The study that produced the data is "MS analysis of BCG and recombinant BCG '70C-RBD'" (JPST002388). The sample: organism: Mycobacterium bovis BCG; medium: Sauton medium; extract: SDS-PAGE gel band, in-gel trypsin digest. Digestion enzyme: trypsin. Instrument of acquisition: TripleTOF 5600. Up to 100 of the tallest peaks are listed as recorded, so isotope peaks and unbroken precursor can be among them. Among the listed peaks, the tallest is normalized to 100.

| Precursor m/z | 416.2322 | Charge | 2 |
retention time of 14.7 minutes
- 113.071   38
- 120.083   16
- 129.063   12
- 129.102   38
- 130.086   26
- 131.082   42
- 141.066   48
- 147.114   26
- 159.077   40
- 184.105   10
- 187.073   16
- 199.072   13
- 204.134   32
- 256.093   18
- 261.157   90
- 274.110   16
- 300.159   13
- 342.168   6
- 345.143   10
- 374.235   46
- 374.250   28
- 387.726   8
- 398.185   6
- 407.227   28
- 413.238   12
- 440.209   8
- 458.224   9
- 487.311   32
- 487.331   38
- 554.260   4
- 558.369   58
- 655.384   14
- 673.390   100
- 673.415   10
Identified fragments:
y1 +K	147.114
y2 +G	204.134
y3 +G	261.157
y4 +I	374.235
y5 +L	487.331
y6 +A	558.369
y7 +D	673.390
y8++ +T	387.726
b2 +GT	159.077
b4 +DA	345.143
b5 +L	458.224
y1-H2O	129.102
y1-NH3	130.086
y7-H2O	655.384
b2-H2O	141.066
b3-H2O	256.093
b5-H2O	440.209
a2	131.082
precursor-H2O++	407.227
internal DA	187.073
internal DAL	300.159
internal DALI	413.238
Proposed sequence: GTDALIGGK, secure
Molecular formula: C35H62N10O13
Theoretical neutral mass: 830.4498 Da
Precursor mass error: +0.1 ppm
Explained intensity: 79%
Order not shown by the fragments: none